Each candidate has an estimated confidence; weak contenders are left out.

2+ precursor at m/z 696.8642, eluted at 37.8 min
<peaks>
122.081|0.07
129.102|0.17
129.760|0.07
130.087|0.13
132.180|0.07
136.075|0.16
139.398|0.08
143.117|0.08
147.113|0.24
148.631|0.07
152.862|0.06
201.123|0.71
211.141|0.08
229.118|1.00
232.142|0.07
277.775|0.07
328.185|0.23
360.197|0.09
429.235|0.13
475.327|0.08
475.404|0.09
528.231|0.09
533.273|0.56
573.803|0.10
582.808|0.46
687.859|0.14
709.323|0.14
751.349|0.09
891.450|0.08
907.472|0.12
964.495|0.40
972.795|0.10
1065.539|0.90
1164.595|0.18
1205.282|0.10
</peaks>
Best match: DLVTGSSKEESLK
Confidence: 0.90
Backbone bonds with an ion: 5 of 12
Residues whose order the peaks leave open: D1-L2, S6-L12
Fragment assignments:
229.118 → b2
1065.539 → y10
201.123 → a2
533.273 → y10 2+
582.808 → y11 2+
964.495 → y9
147.113 → y1
328.185 → b3
129.102 → y1-H2O
687.859 → parent-H2O 2+
130.087 → y1-NH3
429.235 → b4
907.472 → y8
573.803 → y11-H2O 2+

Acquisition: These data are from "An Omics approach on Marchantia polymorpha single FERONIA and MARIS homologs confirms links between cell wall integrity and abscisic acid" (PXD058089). Sample organism: Marchantia polymorpha. Conditions of this sample: run type: fraction series; material: thallus with rhizoids; pooled conditions: Tak-1, Tak-2, Mpfer-1, Mpmri-1; extract: strong cation exchange fractionation; fraction: SCX fraction 6. For digestion, trypsin was used. Note that the data were acquired on Q Exactive Plus with HCD fragmentation.